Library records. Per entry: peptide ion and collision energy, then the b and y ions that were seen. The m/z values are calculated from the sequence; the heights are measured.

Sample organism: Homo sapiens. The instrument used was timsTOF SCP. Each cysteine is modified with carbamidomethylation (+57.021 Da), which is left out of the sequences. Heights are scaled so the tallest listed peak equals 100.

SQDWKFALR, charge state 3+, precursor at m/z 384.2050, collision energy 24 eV
288.2030,5.49 y2 | 331.1248,44.51 b3 | 359.2401,100.00 y3 | 468.2585,56.10 y7++ | 506.3085,55.47 y4 | 634.4035,28.66 y5

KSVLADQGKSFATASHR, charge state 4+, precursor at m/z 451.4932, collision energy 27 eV
286.1510,41.11 y5++ | 312.1779,39.45 y2 | 315.2027,23.89 b3 | 399.2099,62.21 y3 | 400.2191,40.55 b8++ | 428.2867,36.67 b4 |
470.2470,100.00 y4 | 499.3239,24.44 b5 | 502.7672,37.77 y9++ | 507.7826,42.21 b10++ | 531.2780,11.11 y10++ | 571.2947,62.21 y5 |
581.3168,32.23 b11++ | 595.3073,30.57 y11++ | 614.3508,20.00 b6 | 642.3318,58.89 y6 | 652.8207,53.91 y12++ | 688.3393,73.88 y13++ |
742.4094,36.11 b7 | 744.8813,35.01 y14++ | 746.3937,31.67 b15++ | 789.4002,25.56 y7 | 799.4308,12.22 b8 | 876.4323,16.11 y8 |
1004.5272,27.22 y9 | 1061.5487,6.11 y10

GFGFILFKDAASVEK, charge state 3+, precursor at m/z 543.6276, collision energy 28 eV
262.1186,62.21 b3 | 276.1554,12.22 y2 | 462.2558,51.12 y4 | 497.7638,100.00 y9++ | 533.2930,74.46 y5 | 554.3058,64.45 y10++ |
604.3301,63.33 y6 | 610.8479,79.98 y11++ | 712.8928,86.67 y13++ | 719.3570,61.13 y7 | 847.4520,25.56 y8 | 994.5204,22.22 y9

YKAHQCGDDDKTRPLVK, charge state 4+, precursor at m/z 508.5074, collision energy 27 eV
246.1812,39.82 y2 | 363.2027,55.57 b3 | 394.6790,68.51 b6++ | 421.2845,65.72 y7++ | 456.3181,67.58 y4 | 478.7980,79.64 y8++ |
480.7032,100.00 b8++ | 500.2616,50.93 b4 | 612.4191,45.36 y5 | 702.3510,51.86 y12++ | 713.4669,82.42 y6 | 788.3508,24.07 b6 |
788.3521,24.07 b13++ | 960.3992,44.43 b8

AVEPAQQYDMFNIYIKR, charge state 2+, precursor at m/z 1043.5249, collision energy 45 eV
300.1554,64.70 b3 | 303.2139,85.89 y2 | 416.2980,51.76 y3 | 468.2453,100.00 b5 | 579.3613,25.88 y4 | 1199.6241,48.24 y9

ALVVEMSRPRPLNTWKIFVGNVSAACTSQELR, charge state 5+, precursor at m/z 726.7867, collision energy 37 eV
288.2030,96.73 y2 | 417.2456,100.00 y3 | 545.3042,65.58 y4 | 632.3362,57.37 y5 | 733.3839,54.10 y6 | 875.9747,88.53 b15++ |
964.4517,70.51 y8 | 1035.4888,75.39 y9

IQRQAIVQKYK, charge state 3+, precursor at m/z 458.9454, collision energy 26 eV
263.6584,68.75 b4++ | 299.1770,69.63 b5++ | 310.1761,100.00 y2 | 333.2027,66.94 y5++ | 398.2510,50.88 b3 | 438.2711,41.97 y3 |
526.3096,28.56 b4 | 566.3297,89.31 y4 | 567.3431,8.93 y9++ | 597.3467,64.31 b5 | 631.3724,55.37 y10++ | 665.3981,79.44 y5 |
710.4308,66.06 b6 | 778.4822,49.10 y6 | 809.4992,44.65 b7 | 849.5193,81.25 y7 | 937.5578,10.71 b8

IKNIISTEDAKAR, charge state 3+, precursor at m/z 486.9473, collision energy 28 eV
223.1477,74.07 y4++ | 242.1863,8.15 b2 | 246.1561,67.43 y2 | 345.1825,57.03 y6++ | 356.2292,14.82 b3 | 374.2510,22.22 y3 |
395.7063,45.19 y7++ | 439.2223,49.63 y8++ | 445.2881,97.75 y4 | 450.2635,51.12 b8++ | 469.3133,32.59 b4 | 495.7644,97.75 y9++ |
543.2955,28.15 b10++ | 560.3151,61.47 y5 | 609.3279,62.94 y11++ | 642.8615,50.39 b12++ | 669.4294,37.77 b6 | 673.3754,62.21 y12++ |
689.3577,100.00 y6 | 790.4053,8.15 y7 | 877.4374,82.96 y8 | 899.5197,26.66 b8 | 990.5214,68.16 y9 | 1014.5466,57.03 b9

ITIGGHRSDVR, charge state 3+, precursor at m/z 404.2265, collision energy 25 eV
274.1874,60.35 y2 | 385.2068,95.70 y6++ | 389.2143,15.52 y3 | 413.7176,100.00 y7++ | 442.2283,85.35 y8++ | 469.2462,87.06 b9++ |
476.2463,51.71 y4 | 498.7703,94.82 y9++ | 549.2941,47.41 y10++

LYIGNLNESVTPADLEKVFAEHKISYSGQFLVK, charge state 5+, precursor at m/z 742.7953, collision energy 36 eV
246.1812,60.69 y2 | 277.1547,44.43 b2 | 359.2653,62.40 y3 | 390.2387,68.36 b3 | 447.2602,100.00 b4 | 471.2582,56.40 y8++ |
506.3337,42.72 y4 | 561.3031,52.98 b5 | 634.3923,18.80 y5 | 635.3637,17.09 y11++ | 674.3872,27.34 b6 | 691.4138,17.94 y6 |
703.8932,35.03 y12++ | 778.4457,20.51 y7 | 788.4301,40.16 b7 | 929.4833,7.69 b17++ | 941.5091,37.60 y8 | 1004.5048,27.34 b9 |
1028.5411,23.93 y9 | 1103.5731,30.76 b10 | 1169.6257,53.86 y20++

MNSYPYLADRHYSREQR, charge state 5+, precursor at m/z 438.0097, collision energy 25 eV
246.0907,58.54 b2 | 432.2201,63.43 y3 | 488.2414,100.00 y7++ | 566.2919,70.75 y8++ | 588.3212,80.47 y4 | 593.2388,58.54 b5 |
715.8660,70.75 y11++

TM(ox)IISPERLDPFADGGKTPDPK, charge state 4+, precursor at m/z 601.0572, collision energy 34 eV
244.1656,84.77 y2 | 249.0904,85.60 b2 | 343.1976,68.65 y6++ | 359.1925,64.40 y3 | 362.1744,100.00 b3 | 400.2191,62.70 y8++ |
456.2453,97.46 y4 | 457.7325,24.57 y9++ | 475.2585,55.91 b4 | 557.2930,21.19 y5 | 562.2905,44.07 b5 | 586.8026,79.64 b10++ |
615.3117,72.02 y12++ | 635.3290,55.08 b11++ | 685.3879,28.81 y6 | 729.3672,8.47 y14++ | 742.4094,8.47 y7 | 799.4308,46.61 y8 |
914.4578,48.32 y9 | 920.4654,18.64 y17++ | 985.4949,37.28 y10 | 1020.5234,46.61 y19++

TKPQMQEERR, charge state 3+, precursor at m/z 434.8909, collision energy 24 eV
424.7058,100.00 y6++ | 488.7351,65.28 y7++ | 537.2615,82.67 y8++ | 843.4029,64.31 b7 | 976.4629,72.46 y7

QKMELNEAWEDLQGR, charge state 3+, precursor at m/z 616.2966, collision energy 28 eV
232.1404,58.54 y2 | 359.1799,47.14 y6++ | 360.1990,83.74 y3 | 437.2104,100.00 b7++ | 452.2196,63.43 y7++ | 472.7289,62.60 b8++ |
473.2831,46.34 y4 | 487.7382,43.09 y8++ | 517.2439,39.84 b4 | 565.7686,57.71 b9++ | 588.3100,50.39 y5 | 630.2899,82.13 b10++ |
630.3279,16.26 b5 | 717.3526,49.58 y6 | 744.3709,19.51 b6 | 873.4135,7.32 b7 | 903.4319,39.01 y7 | 944.4506,28.47 b8 |
974.4690,15.44 y8